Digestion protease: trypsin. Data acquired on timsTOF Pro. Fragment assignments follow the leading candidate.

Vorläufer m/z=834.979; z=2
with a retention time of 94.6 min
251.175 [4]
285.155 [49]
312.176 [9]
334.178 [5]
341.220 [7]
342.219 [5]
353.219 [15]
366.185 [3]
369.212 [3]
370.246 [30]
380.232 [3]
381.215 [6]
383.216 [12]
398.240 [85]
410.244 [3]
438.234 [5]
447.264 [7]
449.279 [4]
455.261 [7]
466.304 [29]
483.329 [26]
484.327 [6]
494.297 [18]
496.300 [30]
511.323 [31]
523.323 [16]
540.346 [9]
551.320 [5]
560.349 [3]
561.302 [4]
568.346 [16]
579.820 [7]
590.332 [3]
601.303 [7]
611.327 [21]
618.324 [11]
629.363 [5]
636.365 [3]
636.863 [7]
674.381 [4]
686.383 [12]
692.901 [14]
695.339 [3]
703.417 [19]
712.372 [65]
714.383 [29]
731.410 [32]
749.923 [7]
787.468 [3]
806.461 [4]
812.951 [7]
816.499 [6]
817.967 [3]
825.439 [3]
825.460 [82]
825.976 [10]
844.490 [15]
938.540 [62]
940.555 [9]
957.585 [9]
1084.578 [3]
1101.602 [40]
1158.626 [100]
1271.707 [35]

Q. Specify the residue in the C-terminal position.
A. R = arginine.

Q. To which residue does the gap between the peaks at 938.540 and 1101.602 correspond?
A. The interval measures 163.062 and matches tyrosine (Y), residue mass 163.063.

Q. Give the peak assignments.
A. 1158.626 y10 | 398.240 b4 | 825.460 y7 | 712.372 y6 | 938.540 y8 | 285.155 b3 | 1101.602 y9 | 1271.707 y11 | 731.410 b7 | 511.323 b5 | 370.246 a4 | 496.300 y4 | 714.383 b7-NH3 | 483.329 a5 | 611.327 y5 | 703.417 a7 | 494.297 b5-NH3 | 568.346 b6 | 844.490 b8 | 692.901 y12^2 | 383.216 y3 | 825.976 precursor-H2O^2 | 940.555 b9-NH3 | 957.585 b9 | 312.176 y2 | 579.820 y10^2 | 749.923 y13^2 | 341.220 internal-LNL | 381.215 b4-NH3 | 816.499 a8 | 334.178 internal-LGY | 551.320 b6-NH3 | 806.461 y14^2 | 695.339 y6-NH3 | 636.365 y11^2 | 1084.578 y9-NH3 | 366.185 y3-NH3 | 380.232 b4-H2O

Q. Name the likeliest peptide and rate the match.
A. GLNLLGYILTDIAHR (almost certain, 99%)

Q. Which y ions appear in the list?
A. y2, y3, y4, y5, y6, y7, y8, y9, y10, y11, y12, y13 and y14.

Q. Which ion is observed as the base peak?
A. m/z 1158.626 is due to y10, that is, the last 10 residues (GYILTDIAHR), charge 1+.

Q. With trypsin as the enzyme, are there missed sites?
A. Missed cleavages: none.

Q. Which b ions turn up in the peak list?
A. b3, b4, b5, b6, b7, b8 and b9.